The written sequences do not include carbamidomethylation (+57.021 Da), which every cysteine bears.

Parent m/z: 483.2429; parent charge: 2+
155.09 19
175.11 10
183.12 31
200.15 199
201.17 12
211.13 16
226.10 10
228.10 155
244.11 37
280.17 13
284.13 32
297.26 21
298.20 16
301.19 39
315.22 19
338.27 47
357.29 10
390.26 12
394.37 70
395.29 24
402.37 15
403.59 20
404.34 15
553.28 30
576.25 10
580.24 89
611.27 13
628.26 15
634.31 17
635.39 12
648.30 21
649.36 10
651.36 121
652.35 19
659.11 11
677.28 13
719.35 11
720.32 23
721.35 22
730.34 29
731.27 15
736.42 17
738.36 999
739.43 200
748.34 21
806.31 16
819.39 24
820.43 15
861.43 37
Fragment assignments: 738.36: y6, 739.43: y6 isotope, 200.15: a2, 228.10: b2, 651.36: y5, 580.24: y4, 338.27: y2, 720.32: y6-H2O, 297.26: b3-H2O, 652.35: y5 isotope
Proposed peptides:
- NISANQYR (confidence 0.99)
Elemental formula: C40H64N14O14
Calculated monoisotopic mass: 964.4726 Da
Precursor error: -1.4 ppm
Share of listed intensity explained: 71%
Neutral mass: 964.471 Da
Order not shown by the fragments: N1-I2, N5-Q6, Y7-R8

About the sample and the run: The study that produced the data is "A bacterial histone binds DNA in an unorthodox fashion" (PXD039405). Recorded for this sample: organism: Bdellovibrio bacteriovorus; material: cells; extract: sucrose gradient top fraction (soluble cytosolic proteins); method: LTQ Orbitrap Velos, CID, 120 min stepped gradient. The proteins had been digested by trypsin. The spectra were recorded with CID fragmentation. Fragment masses are of low resolution, good to about 0.5 m/z.